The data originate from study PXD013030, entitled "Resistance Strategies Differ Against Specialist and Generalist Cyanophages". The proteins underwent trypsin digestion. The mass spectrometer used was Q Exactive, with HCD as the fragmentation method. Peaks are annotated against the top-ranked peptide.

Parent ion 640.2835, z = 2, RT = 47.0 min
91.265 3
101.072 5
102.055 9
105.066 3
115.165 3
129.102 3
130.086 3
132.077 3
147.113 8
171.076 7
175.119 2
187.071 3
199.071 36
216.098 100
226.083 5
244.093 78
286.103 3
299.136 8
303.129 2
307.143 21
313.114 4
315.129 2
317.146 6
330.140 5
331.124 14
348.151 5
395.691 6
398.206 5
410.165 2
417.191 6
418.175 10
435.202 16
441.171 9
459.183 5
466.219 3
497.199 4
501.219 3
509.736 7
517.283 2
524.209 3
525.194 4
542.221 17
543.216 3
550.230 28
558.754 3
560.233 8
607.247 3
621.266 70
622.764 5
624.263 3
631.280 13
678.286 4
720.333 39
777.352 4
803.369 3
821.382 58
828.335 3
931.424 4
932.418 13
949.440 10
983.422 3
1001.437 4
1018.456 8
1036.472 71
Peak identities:
- y1 +K, 147.113
- y2 +C[+57.0215], 307.143
- y3 +Q, 435.202
- y4 +D, 550.230
- y5 +A, 621.266
- y6 +V, 720.333
- y7 +T, 821.382
- y8 +Q, 949.440
- y9 +S, 1036.472
- b2 +[+57.0215]-GE, 244.093
- b3 +S, 331.124
- b4 +Q, 459.183
- b5 +T, 560.233
- y1-H2O, 129.102
- y1-NH3, 130.086
- y3-H2O, 417.191
- y3-NH3, 418.175
- y7-H2O, 803.369
- y8-H2O, 931.424
- y8-NH3, 932.418
- y8-H2O²⁺, 466.219
- y9-H2O, 1018.456
- y9-H2O²⁺, 509.736
- b2-H2O, 226.083
- b3-H2O, 313.114
- b4-H2O, 441.171
- b5-H2O, 542.221
- b8-NH3, 828.335
- a2, 216.098
- a3, 303.129
- prec-H2O²⁺, 631.280
- int(AD), 187.071
- int(SQT-H2O), 299.136
- int(ADQ), 315.129
- int(SQT), 317.146
- Imm-Q, 101.072
- Imm-E, 102.055
Match: [+57.0215]-GESQTVADQC[+57.0215]K, 55%; else GE[+57.0215]SQTVADQC[+57.0215]K, 15%
The fragments leave the site open.
Neutral mass: 1278.552 Da